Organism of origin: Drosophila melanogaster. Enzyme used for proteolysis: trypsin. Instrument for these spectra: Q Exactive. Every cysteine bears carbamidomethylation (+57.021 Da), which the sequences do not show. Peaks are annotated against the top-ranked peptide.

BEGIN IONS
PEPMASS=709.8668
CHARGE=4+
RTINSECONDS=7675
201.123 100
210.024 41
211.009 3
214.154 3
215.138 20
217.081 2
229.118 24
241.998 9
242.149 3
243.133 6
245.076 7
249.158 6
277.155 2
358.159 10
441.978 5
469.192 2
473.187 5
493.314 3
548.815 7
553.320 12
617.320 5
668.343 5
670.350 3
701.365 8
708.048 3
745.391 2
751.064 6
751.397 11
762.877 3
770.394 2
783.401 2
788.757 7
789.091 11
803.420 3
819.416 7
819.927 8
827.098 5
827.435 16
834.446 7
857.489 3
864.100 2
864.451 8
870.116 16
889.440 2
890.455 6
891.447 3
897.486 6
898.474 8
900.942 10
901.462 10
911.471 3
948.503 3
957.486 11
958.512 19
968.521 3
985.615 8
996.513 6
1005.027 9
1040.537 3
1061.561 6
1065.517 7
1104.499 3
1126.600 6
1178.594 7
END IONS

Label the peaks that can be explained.
553.320 is y4, 668.343 is y5 +D, 897.486 is y7 +TK, 968.521 is y8 +A, 548.815 is y9++ +K, 670.350 is y11++ +QD, 770.394 is y13++ +AE, 834.446 is y14++ +K, 898.474 is y15++ +Q, 1005.027 is y17++ +NV, 1061.561 is y18++ +L, 708.048 is y18+++, 751.064 is y19+++ +E, 788.757 is y20+++ +L, 827.098 is y21+++ +D, 870.116 is y22+++ +E, 229.118 is b2 +DI, 358.159 is b3 +E, 473.187 is b4 +D, 996.513 is y17-NH3++, 201.123 is a2, 214.154 is int(QI-CO), 215.138 is int(IE-CO), 217.081 is int(ED-CO), 242.149 is int(QI), 243.133 is int(IE), 245.076 is int(ED), 751.397 is y19+++ isotope, 789.091 is y20+++ isotope

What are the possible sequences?
DIEDLELNVQKAEQDKATKDHQIR - very strong

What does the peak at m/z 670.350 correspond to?
The annotation at m/z 670.350 is y11++, which stands for the last 11 residues (QDKATKDHQIR), charge 2+.

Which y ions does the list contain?
y4, y5, y7, y8, y9, y11, y13, y14, y15, y17, y18, y19, y20, y21 and y22.

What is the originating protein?
Myosin heavy chain, muscle (Mhc, P05661), residues 952 to 975 (shared; other genes: 2).

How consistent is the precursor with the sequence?
Calc. m/z 709.8663, error +0.6 ppm.